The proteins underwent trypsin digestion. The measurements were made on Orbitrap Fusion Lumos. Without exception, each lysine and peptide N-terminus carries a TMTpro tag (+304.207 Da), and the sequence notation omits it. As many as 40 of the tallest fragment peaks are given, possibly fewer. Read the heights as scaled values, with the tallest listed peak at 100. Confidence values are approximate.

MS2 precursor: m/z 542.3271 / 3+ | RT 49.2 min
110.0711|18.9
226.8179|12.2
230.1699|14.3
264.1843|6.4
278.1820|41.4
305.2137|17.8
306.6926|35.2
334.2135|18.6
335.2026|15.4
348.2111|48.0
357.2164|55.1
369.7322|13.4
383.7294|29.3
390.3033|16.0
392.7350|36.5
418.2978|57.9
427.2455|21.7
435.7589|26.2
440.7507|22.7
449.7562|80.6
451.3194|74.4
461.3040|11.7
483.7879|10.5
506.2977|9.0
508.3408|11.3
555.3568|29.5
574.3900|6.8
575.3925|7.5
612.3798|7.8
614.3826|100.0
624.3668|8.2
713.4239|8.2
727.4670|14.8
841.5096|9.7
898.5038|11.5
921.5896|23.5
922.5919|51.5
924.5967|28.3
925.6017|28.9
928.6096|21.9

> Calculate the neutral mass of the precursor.
Neutral mass: 1623.959 Da; formula: (m/z − 1.00728) × 3.

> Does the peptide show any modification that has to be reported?
No, none.

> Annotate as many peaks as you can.
451.3194  y_1
614.3826  y_2
727.4670  y_3
841.5096  y_4
418.2978  b_1
555.3568  b_2
278.1820  b_2++
612.3798  b_3
306.6926  b_3++
713.4239  b_4
357.2164  b_4++
392.7350  b_5++
898.5038  b_6
449.7562  b_6++
506.2977  b_7++
348.2111  b_4-H2O++
383.7294  b_5-H2O++
440.7507  b_6-H2O++
390.3033  a_1
110.0711  immonium H
305.2137  whole tag

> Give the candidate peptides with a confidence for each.
IHGTANIYK, confident